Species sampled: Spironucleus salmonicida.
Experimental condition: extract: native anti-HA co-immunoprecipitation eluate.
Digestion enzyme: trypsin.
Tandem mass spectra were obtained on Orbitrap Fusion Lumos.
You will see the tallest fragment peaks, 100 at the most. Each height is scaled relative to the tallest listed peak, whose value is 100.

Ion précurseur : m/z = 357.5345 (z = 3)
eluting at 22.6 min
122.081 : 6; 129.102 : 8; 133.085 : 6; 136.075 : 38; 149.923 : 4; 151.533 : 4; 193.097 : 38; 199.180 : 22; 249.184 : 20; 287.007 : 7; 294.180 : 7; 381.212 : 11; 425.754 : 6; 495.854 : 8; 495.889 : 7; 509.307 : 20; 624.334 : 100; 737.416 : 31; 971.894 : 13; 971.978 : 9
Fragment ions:
y(2)	294.180
y(3)	381.212
y(4)	509.307
y(5)	624.334
y(6)	737.416
y(7)++	425.754
y(1)-H2O	129.102
a(2)	193.097
imm. Y	136.075
Candidates, best first:
* GYLIDKSFK: 99%
PTMs: none; Theoretical neutral mass: 1069.5808 Da; Error: +0.8 ppm; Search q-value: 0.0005; Observed mass: 1069.582 Da